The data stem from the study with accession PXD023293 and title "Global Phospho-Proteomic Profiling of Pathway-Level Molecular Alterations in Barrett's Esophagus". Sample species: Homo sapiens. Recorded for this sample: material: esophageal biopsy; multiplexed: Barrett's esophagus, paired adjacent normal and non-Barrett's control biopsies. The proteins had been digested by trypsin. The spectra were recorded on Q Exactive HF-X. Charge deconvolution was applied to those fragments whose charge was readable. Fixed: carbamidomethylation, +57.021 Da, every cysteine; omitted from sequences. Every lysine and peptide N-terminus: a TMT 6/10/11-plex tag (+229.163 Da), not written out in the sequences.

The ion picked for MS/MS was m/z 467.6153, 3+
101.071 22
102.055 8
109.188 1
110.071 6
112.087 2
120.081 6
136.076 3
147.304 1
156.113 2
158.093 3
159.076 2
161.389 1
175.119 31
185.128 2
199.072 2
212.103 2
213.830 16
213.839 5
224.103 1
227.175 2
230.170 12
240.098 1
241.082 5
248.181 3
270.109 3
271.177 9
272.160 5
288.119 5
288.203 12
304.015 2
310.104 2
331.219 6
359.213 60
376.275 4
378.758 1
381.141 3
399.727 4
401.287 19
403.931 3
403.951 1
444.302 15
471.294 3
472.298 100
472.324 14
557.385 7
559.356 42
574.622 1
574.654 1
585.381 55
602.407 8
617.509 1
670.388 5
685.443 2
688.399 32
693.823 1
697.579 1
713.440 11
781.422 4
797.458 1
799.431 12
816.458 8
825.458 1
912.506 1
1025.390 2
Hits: {"ELLQESALIR": 0.99}
Mass error: +0.2 ppm | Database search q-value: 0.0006 | Protein: Heat shock protein 75 kDa, mitochondrial (TRAP1, Q12931) | Protein positions: 403-412 | Order not shown by the fragments: none
Fragment assignments: 472.298 is b2+, 359.213 is b1+, 585.381 is b3+, 559.356 is y5+, 688.399 is y6+, 175.119 is y1+, 101.071 is imm. Q, 401.287 is y3+, 444.302 is a2+, 472.324 is y4+, 288.203 is y2+, 230.170 is cleaved tag, 799.431 is y7-NH3+, 713.440 is b4+, 271.177 is y2-NH3+, 816.458 is y7+, 102.055 is imm. E, 557.385 is a3+, 331.219 is a1+, 670.388 is y6-H2O+, 272.160 is internal-SAL, 288.119 is internal-ESA, 399.727 is y7-H2O++, 158.093 is y1-NH3+, 270.109 is internal-ESA-H2O, 227.175 is internal-LL, 685.443 is a4+, 159.076 is internal-SA, 112.087 is imm. R-NH3, 185.128 is internal-AL, 912.506 is y8-NH3+, 825.458 is b5-NH3+